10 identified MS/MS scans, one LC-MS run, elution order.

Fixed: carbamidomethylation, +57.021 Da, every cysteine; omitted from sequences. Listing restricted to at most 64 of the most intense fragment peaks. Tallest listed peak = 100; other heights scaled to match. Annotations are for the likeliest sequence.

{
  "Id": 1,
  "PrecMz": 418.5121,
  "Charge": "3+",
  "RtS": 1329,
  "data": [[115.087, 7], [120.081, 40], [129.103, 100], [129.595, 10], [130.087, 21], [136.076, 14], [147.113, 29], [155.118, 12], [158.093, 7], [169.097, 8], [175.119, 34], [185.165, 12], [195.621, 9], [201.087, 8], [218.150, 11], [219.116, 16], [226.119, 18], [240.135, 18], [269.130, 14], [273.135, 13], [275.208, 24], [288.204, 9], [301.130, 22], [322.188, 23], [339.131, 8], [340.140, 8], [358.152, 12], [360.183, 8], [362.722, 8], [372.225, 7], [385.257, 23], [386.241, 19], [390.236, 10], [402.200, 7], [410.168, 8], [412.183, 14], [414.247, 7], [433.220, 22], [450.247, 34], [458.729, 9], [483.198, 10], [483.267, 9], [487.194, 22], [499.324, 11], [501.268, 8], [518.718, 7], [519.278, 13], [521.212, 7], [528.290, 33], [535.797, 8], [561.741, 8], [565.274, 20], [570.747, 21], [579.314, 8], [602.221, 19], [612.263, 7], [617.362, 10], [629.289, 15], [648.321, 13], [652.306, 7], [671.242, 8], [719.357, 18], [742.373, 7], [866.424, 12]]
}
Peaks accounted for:
- 175.119: y1
- 322.188: y2
- 450.247: y3
- 565.274: y4
- 652.306: y5
- 301.130: b2
- 358.152: b3
- 487.194: b4
- 602.221: b5
- 158.093: y1-NH3
- 433.220: y3-NH3
- 340.140: b3-H2O
- 671.242: b6-H2O
- 273.135: a2
- 120.081: immonium F
- 136.076: immonium Y
Candidate peptides:
#1 HYGEDSDQFR (prob. 99%)
Formula: C53H72N16O20; Precursor error: +2.9 ppm; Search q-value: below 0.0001; Order not shown by the fragments: H1-Y2

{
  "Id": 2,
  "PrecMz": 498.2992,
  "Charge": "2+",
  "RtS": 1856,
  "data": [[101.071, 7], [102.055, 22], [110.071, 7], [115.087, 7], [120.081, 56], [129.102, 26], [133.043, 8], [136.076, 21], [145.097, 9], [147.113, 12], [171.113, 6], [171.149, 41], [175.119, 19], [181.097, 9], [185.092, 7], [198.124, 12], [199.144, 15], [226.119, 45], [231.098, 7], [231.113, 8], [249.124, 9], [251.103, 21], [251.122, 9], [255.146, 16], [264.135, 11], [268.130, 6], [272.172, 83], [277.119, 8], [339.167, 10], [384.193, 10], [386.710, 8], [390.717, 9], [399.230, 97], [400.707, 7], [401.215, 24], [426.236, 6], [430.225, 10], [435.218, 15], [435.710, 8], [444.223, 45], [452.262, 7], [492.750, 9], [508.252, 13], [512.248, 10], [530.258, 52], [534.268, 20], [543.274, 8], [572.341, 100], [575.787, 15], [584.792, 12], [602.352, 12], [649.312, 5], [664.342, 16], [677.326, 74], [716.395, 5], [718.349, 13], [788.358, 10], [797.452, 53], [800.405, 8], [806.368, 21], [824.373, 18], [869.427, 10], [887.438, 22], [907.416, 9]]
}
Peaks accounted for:
- 147.113: y1
- 572.341: y5
- 797.452: y7
- 399.230: y7++
- 199.144: b2
- 129.102: y1-H2O
- 390.717: y7-NH3++
- 171.149: a2
- 426.236: int QPSL
- 101.071: immonium Q
Candidate peptides:
#1 VVPQPSLQK (prob. 90%)
Formula: C45H78N12O13; Precursor error: +2.7 ppm; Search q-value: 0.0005; Order not shown by the fragments: P3-Q4, P5-Q8
Likely interfering peptide: KVSHQGYSPTTEFEEPR, 4+, precursor 498.74. Ions: y1 175.119, y2 272.172, y3 401.215, b4 452.262, y4 530.258, y5 677.326, b7 800.405, y6 806.368, b8 887.438, y7 907.416

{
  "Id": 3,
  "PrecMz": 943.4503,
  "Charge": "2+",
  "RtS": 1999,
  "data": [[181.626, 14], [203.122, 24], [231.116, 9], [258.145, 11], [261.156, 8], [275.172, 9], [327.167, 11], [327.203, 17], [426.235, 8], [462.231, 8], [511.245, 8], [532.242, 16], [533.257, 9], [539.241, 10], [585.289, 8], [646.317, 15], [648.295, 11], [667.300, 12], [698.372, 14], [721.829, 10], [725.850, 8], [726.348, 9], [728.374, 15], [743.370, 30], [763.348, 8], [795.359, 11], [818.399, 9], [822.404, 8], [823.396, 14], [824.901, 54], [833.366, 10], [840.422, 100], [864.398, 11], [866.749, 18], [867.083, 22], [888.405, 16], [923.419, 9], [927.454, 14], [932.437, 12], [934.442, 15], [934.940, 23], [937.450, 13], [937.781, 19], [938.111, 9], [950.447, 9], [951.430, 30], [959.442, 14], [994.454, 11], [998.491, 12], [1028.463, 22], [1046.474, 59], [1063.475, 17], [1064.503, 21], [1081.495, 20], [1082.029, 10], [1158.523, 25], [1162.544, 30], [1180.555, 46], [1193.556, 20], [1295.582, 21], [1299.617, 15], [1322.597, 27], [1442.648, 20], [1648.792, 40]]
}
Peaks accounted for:
- 261.156: y2
- 462.231: y4
- 646.317: y6
- 743.370: y7
- 840.422: y8
- 927.454: y9
- 998.491: y10
- 1158.523: y11
- 1295.582: y12
- 648.295: y12++
- 1442.648: y13
- 721.829: y13++
- 728.374: b7
- 888.405: b8
- 959.442: b9
- 1046.474: b10
- 532.242: y5-NH3
- 726.348: y7-NH3
- 822.404: y8-H2O
- 823.396: y8-NH3
- 327.167: b4-H2O
- 426.235: b5-H2O
- 1028.463: b10-H2O
- 934.442: prec-H2O++
- 934.940: prec-NH3++
Candidate peptides:
#1 GVSTVFHCASPPPSSNNK (prob. 99%)
Formula: C80H124N24O27S; Precursor error: +3.8 ppm; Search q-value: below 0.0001; Order not shown by the fragments: G1-V5, P13-S14, S15-N16, N17-K18

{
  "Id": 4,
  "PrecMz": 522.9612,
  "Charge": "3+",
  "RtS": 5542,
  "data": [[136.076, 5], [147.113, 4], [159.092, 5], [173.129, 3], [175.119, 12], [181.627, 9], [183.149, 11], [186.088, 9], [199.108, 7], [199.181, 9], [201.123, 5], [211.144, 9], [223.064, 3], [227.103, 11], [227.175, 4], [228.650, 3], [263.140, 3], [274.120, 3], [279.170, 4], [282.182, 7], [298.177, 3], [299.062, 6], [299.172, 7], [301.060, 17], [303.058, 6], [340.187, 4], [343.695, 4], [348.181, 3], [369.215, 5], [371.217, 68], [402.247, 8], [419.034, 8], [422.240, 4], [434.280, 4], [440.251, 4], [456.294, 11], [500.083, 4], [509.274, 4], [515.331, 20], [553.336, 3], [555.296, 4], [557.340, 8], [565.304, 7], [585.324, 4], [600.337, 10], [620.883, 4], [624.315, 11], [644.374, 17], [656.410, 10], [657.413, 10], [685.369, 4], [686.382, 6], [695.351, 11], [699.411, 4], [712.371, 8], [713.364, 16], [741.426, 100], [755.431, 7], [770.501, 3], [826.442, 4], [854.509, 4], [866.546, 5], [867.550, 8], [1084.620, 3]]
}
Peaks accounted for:
- 175.119: y1
- 402.247: y3
- 515.331: y4
- 644.374: y5
- 741.426: y6
- 371.217: y6++
- 854.509: y7
- 274.120: b2
- 555.296: b5
- 713.364: b7
- 826.442: b8
- 624.315: b6-H2O
- 695.351: b7-H2O
- 685.369: a7
- 183.149: int PI-CO
- 199.108: int PE-CO
- 211.144: int PI
- 227.103: int PE
- 282.182: int PIA
- 298.177: int SPI
- 340.187: int LPE
- 369.215: int SPIA
- 440.251: int PIASA
- 553.336: int PIASAL
- 159.092: immonium W
Candidate peptides:
#1 WSPIASALPELVQR (prob. 99%)
Formula: C72H115N19O20; Precursor error: +3.3 ppm; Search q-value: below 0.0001; Order not shown by the fragments: W1-S2, P3-A5, S6-A7, V12-Q13
Likely interfering peptide: LLGATELPIVTPALR, 3+, precursor 521.99. Ions: b2 227.175, y4 456.294, y5 557.340, b6 585.324, y6 656.410, y8 866.546

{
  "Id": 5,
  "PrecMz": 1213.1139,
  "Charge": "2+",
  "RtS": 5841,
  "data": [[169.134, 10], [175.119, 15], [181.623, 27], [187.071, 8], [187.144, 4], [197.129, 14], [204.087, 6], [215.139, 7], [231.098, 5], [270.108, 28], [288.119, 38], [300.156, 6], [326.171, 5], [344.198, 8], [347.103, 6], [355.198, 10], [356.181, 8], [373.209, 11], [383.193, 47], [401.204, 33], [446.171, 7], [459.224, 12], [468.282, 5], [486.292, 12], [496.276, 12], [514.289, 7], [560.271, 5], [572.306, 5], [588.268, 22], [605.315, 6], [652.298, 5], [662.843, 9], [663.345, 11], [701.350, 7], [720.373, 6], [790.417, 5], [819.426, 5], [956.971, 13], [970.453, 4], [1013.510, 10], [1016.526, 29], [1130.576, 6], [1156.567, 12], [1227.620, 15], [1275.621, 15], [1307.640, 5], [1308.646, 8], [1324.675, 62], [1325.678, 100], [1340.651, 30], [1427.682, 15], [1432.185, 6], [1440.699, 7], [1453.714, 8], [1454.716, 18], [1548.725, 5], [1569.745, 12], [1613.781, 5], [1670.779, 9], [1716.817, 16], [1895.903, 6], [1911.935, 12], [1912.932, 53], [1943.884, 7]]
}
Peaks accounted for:
- 605.315: y5
- 1016.526: y9
- 1130.576: y10
- 1227.620: y11
- 1324.675: y12
- 662.843: y12++
- 1453.714: y13
- 1911.935: y17
- 187.071: b2
- 288.119: b3
- 401.204: b4
- 514.289: b5
- 1307.640: y12-NH3
- 270.108: b3-H2O
- 383.193: b4-H2O
- 496.276: b5-H2O
- 373.209: a4
- 486.292: a5
- 344.198: int PVF
- 459.224: int PVFD
- 588.268: int PVFDE
- 663.345: y12++ iso1
- 1308.646: y12-NH3 iso1
- 1325.678: y12 iso1
Candidate peptides:
#1 GETILPVFDEPPNPTNVEESLK (prob. 90%)
Formula: C108H169N25O38; Precursor error: +3.0 ppm; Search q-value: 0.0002; Order not shown by the fragments: G1-E2, P6-D9, P14-V17, E18-K22

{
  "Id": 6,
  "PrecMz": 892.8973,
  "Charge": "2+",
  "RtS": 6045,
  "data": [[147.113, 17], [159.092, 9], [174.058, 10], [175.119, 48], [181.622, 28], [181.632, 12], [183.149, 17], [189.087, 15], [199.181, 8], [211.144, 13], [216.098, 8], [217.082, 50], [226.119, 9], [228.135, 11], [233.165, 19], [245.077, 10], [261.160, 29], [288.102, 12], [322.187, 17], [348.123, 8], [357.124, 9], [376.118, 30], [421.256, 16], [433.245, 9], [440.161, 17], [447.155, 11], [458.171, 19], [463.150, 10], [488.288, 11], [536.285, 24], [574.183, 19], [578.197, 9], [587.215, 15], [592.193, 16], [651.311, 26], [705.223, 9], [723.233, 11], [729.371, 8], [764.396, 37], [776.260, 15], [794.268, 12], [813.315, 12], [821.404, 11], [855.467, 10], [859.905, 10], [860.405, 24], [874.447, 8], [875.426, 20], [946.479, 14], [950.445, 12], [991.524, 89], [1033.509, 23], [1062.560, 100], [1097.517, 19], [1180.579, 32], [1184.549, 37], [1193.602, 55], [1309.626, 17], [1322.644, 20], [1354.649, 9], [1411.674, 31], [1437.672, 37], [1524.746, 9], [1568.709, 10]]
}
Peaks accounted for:
- 175.119: y1
- 322.187: y2
- 421.256: y3
- 536.285: y4
- 651.311: y5
- 764.396: y6
- 991.524: y8
- 1062.560: y9
- 1193.602: y10
- 1322.644: y11
- 1437.672: y12
- 1568.709: y13
- 217.082: b2
- 348.123: b3
- 463.150: b4
- 592.193: b5
- 723.233: b6
- 794.268: b7
- 874.447: y7-H2O
- 875.426: y7-NH3
- 574.183: b5-H2O
- 705.223: b6-H2O
- 776.260: b7-H2O
- 189.087: a2
- 228.135: int VQ
- 245.077: int DE
- 376.118: int EMD
- 447.155: int DEMA
Candidate peptides:
#1 SEMDEMAVQLDDVFR (prob. 99%)
Formula: C74H117N19O28S2; Precursor error: +2.4 ppm; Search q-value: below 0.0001; Order not shown by the fragments: S1-E2, V8-Q9

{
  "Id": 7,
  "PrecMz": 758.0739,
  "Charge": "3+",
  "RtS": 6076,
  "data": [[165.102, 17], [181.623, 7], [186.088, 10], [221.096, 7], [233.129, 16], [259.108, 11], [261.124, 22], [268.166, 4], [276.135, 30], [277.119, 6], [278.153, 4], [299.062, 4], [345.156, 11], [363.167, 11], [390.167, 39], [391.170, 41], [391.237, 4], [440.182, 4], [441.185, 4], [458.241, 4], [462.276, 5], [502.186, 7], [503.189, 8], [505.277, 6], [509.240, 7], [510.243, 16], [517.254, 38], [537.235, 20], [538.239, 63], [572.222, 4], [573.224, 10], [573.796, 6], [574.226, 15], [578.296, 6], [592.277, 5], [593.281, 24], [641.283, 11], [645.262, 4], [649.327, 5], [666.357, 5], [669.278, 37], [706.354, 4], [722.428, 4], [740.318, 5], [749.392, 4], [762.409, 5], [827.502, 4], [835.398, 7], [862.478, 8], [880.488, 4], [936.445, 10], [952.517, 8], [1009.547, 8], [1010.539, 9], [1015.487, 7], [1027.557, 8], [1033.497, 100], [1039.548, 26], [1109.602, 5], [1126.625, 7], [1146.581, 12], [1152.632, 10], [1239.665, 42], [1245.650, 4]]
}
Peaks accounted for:
- 578.296: y5
- 706.354: y6
- 835.398: y7
- 936.445: y8
- 1033.497: y9
- 517.254: y9++
- 1146.581: y10
- 573.796: y10++
- 1245.650: y11
- 186.088: b2
- 666.357: b7
- 880.488: b9
- 1027.557: b10
- 1126.625: b11
- 1015.487: y9-H2O
- 649.327: b7-NH3
- 762.409: b8-NH3
- 862.478: b9-H2O
- 1009.547: b10-H2O
- 1010.539: b10-NH3
- 1109.602: b11-NH3
- 268.166: int PGI
- 345.156: int CLA
Candidate peptides:
#1 ANNPGIVLTFVLPTEQSCLAK (prob. 99%)
Formula: C101H166N26O31S; Precursor error: +2.9 ppm; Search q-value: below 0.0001; Order not shown by the fragments: A1-N2, N3-V7, L8-T9, S17-K21
Likely interfering peptide: FQSISTEFLALMK, 2+, precursor 757.90. Ions: b2 276.135, y2 278.153, b3 363.167, y3 391.237, y4 462.276, y6 722.428, y8 952.517, y9 1039.548, y10 1152.632, y11 1239.665

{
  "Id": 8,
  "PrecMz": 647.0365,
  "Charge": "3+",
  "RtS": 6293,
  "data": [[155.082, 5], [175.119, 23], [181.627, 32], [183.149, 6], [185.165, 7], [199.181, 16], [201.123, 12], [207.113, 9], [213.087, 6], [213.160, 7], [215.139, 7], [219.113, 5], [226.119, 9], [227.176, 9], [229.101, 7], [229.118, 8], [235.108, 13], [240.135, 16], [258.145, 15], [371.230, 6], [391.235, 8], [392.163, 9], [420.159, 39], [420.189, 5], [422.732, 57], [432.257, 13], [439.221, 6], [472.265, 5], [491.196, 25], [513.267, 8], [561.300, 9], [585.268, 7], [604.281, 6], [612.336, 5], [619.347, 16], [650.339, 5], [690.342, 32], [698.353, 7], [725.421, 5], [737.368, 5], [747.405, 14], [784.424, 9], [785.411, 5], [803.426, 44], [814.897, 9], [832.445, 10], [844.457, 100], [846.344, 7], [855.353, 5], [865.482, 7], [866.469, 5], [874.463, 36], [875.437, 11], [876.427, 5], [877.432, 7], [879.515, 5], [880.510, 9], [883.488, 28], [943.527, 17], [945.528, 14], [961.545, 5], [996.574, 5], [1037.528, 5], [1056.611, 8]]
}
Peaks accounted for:
- 619.347: y5
- 747.405: y7
- 844.457: y8
- 422.732: y8++
- 943.527: y9
- 472.265: y9++
- 1056.611: y10
- 258.145: b3
- 371.230: b4
- 784.424: b8
- 883.488: b9
- 996.574: b10
- 240.135: b3-H2O
- 865.482: b9-H2O
- 866.469: b9-NH3
- 226.119: int PGA
- 585.268: int PGAPDF
Candidate peptides:
#1 GTVLLADNVIVPGAPDFLK (prob. 90%)
Formula: C90H147N21O26; Precursor error: +2.6 ppm; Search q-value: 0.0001; Order not shown by the fragments: G1-V3, L5-N8, G13-A14, P15-K19

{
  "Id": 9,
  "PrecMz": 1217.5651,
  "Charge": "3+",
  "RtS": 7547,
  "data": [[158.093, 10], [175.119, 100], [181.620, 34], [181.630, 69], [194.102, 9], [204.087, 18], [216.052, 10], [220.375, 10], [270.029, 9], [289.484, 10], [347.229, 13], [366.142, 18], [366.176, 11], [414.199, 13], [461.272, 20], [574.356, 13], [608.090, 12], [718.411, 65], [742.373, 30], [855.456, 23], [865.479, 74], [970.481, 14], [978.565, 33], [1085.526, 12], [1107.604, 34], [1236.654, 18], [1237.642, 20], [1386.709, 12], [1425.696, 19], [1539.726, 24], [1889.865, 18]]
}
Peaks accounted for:
- 347.229: y3
- 461.272: y4
- 574.356: y5
- 718.411: y7
- 865.479: y8
- 978.565: y9
- 1107.604: y10
- 1236.654: y11
- 1539.726: y14
- 414.199: b4
- 742.373: b7
- 855.456: b8
- 970.481: b9
Candidate peptides:
#1 NIDASQLLDDGAGESYLDYADGMEEIFGSLNSLK (prob. 90%)
Formula: C157H240N38O60S; Precursor error: +3.2 ppm; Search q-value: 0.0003; Order not shown by the fragments: N1-A4, S5-L7, D10-A20, D21-M23, G28-S29, S32-K34

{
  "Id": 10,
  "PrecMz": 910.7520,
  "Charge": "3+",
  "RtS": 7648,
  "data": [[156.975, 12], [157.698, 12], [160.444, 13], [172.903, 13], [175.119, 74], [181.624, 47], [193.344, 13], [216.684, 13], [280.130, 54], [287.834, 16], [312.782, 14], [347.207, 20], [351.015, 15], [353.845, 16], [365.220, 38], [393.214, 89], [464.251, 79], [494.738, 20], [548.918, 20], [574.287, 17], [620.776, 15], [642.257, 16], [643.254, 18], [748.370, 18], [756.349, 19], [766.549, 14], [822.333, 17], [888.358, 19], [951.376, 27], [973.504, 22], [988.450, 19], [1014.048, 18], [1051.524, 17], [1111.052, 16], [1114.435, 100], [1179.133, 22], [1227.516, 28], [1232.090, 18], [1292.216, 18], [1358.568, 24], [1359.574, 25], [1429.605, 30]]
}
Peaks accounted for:
- 822.333: y7
- 951.376: y8
- 1114.435: y9
- 1227.516: y10
- 1358.568: y11
- 1429.605: y12
- 280.130: b3
- 393.214: b4
- 464.251: b5
- 756.349: b7
- 365.220: a4
- 574.287: int PLAYE
- 1359.574: y11 iso1
Candidate peptides:
#1 [Gln->pyro-Glu]-QAPLAYEPFSTLAMIYEDQGDMEK (prob. 90%)
Formula: C122H180N26O41S2; Precursor error: +3.7 ppm; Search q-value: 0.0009; Order not shown by the fragments: Q1-P3, Y6-E7, P8-L12, D18-K24

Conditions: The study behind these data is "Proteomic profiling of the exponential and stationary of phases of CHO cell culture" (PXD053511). The biological material was derived from Cricetulus griseus. Experimental condition: strain: CHO-K1GS (non-antibody producing); material: cell pellet; medium: CD FortiCHO with 4 mM L-glutamine; treatment: cycloheximide before harvest; dose: 100 µg/ml for 5 min; time: 96 h (exponential phase). Digested with trypsin. Spectra from Orbitrap Eclipse, fragmentation method HCD.